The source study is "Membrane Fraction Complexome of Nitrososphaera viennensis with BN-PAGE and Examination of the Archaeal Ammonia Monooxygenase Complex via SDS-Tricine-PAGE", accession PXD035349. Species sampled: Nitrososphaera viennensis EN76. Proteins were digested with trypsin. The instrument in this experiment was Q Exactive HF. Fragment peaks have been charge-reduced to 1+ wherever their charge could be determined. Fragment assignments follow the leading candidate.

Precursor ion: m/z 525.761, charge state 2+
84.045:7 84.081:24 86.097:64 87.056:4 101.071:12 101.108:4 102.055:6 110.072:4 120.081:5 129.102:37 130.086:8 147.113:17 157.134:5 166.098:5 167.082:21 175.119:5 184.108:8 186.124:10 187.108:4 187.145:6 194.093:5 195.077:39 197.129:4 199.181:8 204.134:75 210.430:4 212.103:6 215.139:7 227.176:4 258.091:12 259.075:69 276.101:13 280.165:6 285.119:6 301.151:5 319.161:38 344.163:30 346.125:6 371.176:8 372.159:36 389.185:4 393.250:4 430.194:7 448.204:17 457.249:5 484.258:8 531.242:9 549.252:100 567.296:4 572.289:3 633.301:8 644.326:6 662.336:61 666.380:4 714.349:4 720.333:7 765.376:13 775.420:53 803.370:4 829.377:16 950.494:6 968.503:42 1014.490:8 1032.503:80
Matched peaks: 84.045: imm. E-18, 84.081: imm. K-17, 86.097: imm. L/I, 101.071: a(1), 101.108: imm. K, 102.055: imm. E, 129.102: y(1)-18, 130.086: y(1)-17, 147.113: y(1), 186.124: y(2)-18, 187.108: y(2)-17, 187.145: internal IT-28, 197.129: internal IT-18, 199.181: internal II-28, 204.134: y(2), 212.103: b(2)-64, 215.139: internal IT, 227.176: internal II, 258.091: b(2)-18, 259.075: b(2)-17, 276.101: b(2), 301.151: y(3)-18, 319.161: y(3), 346.125: internal TED, 371.176: b(3)-18, 372.159: b(3)-17, 389.185: b(3), 430.194: y(4)-18, 448.204: y(4), 484.258: b(4)-18, 531.242: y(5)-18, 549.252: y(5), 644.326: y(6)-18, 662.336: y(6), 714.349: b(6)-18, 775.420: y(7), 829.377: b(7)-18
Plausible peptides:
- QM[+15.9949]IITEDGK: 0.99
Formula: C43H75N11O17S | Explained intensity: 70% | Cleavages seen: 7 of 8 | Protein: Exo-alpha-sialidase (NVIE_022460, A0A060HTT7) | Precursor neutral mass: 1049.507 Da | Order not fixed by the main ion series: Q1-M2